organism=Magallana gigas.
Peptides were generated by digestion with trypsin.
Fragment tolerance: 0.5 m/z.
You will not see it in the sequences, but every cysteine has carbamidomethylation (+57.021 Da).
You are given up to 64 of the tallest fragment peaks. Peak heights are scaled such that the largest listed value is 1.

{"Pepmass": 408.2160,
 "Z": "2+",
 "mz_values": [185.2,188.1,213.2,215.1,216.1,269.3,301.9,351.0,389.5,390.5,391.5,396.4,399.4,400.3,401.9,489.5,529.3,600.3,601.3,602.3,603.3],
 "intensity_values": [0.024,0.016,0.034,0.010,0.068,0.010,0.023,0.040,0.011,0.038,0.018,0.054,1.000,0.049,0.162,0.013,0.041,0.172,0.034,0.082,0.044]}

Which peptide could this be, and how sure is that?
NTADGPLK (very strong)

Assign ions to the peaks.
b_2 = 216.1, precursor-H2O++ = 399.4, b_4 = 401.9, y_5 = 529.3, y_6 = 600.3, y_6 M+1 = 601.3

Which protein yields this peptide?
Transglutaminase-like domain-containing protein (A0A8W8K4D7), residues 572 to 579 (not unique: other genes encoding it, 4).

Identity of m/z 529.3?
Ion y_5 is the peak at m/z 529.3: the last 5 residues (DGPLK), charge 1+.